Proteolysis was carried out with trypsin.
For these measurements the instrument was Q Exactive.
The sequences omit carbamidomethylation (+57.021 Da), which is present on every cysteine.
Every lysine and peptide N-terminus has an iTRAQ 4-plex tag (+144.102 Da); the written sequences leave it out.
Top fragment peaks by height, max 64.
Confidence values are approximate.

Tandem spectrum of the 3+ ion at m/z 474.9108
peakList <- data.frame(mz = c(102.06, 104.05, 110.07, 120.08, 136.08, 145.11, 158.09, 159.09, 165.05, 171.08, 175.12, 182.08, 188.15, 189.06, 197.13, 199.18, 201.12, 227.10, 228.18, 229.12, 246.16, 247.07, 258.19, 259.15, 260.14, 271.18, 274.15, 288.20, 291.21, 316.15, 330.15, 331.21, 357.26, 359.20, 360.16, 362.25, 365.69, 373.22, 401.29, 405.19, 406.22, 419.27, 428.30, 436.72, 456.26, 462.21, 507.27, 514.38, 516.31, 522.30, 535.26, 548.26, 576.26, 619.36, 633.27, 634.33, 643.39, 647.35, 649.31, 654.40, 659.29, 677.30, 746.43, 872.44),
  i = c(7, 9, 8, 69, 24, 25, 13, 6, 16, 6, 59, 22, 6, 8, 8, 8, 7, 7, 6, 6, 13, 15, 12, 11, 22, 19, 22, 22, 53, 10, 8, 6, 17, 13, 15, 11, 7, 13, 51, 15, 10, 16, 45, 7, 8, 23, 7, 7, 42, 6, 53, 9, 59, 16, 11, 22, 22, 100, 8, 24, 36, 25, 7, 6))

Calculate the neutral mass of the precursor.
Evaluating 3 × (m/z − 1.00728) gives 1421.711 Da.

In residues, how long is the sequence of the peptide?
Number of residues: 11.

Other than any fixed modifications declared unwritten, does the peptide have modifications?
No, there is none to report.

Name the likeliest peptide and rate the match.
- EMGNTVMDIIR | 0.99

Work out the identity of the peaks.
647.35 (y5) | 175.12 (y1) | 576.26 (b4) | 401.29 (y3) | 516.31 (y4) | 659.29 (b5-H2O) | 145.11 (whole tag) | 677.30 (b5) | 462.21 (b3) | 288.20 (y2) | 274.15 (b1) | 271.18 (y2-NH3) | 360.16 (int. MDI) | 247.07 (int. MD) | 405.19 (b2) | 246.16 (a1) | 158.09 (y1-NH3) | 104.05 (imm(M)) | 548.26 (a4) | 649.31 (a5) | 746.43 (y6) | 102.06 (imm(E)) | 201.12 (int. TV) | 229.12 (int. DI)

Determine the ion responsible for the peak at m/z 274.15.
For m/z 274.15, the assignment is b1: the first residue (E), charge 1+.

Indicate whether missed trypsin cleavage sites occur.
No missed cleavages.

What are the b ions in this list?
b1, b2, b3, b4 and b5.

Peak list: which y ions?
y1, y2, y3, y4, y5 and y6.